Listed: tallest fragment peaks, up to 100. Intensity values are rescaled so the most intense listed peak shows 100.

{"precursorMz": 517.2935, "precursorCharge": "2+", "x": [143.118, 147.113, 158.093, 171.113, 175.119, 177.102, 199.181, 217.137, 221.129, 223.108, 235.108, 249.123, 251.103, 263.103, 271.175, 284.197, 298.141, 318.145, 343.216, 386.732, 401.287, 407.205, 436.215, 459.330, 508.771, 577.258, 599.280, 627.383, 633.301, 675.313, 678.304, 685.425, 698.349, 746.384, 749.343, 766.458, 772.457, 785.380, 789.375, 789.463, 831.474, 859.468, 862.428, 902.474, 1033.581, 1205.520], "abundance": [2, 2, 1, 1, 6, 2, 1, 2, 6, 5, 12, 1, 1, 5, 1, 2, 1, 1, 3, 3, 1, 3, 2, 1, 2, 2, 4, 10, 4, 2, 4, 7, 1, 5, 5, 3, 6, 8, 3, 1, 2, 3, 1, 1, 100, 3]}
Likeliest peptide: SYRPELIR (0.99)
Modifications: none
Error: +0.8 ppm
Explained intensity: 59%
Cleavages seen: 5 of 7
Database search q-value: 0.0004
Protein: D-aminoacyl-tRNA deacylase 1 (Dtd1, Q9DD18)
Location: 116-123
Neutral mass: 1032.572 Da
Order taken from the database: S1-Y2, P4-E5
Interpreted peaks: y1 (175.119) | y3 (401.287) | y5 (627.383) | b2 (251.103) | b3 (407.205) | b5 (633.301) | b6 (746.384) | b7 (859.468) | y1-17 (158.093) | y2-17 (271.175) | y6-17 (766.458) | a2 (223.108) | a7 (831.474) | p (1033.581)

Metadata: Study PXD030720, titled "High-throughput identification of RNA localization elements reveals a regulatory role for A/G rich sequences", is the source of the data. Derived from Mus musculus. The sample: material: RNA pull-down eluate from differentiated neuronal cell lysate; extract: desthiobiotinylated RNA affinity purification. Peptides were produced with trypsin as the protease. Instrument used: Q Exactive HF. Processing: isotope clusters collapsed and converted to charge 1; other peaks left as measured.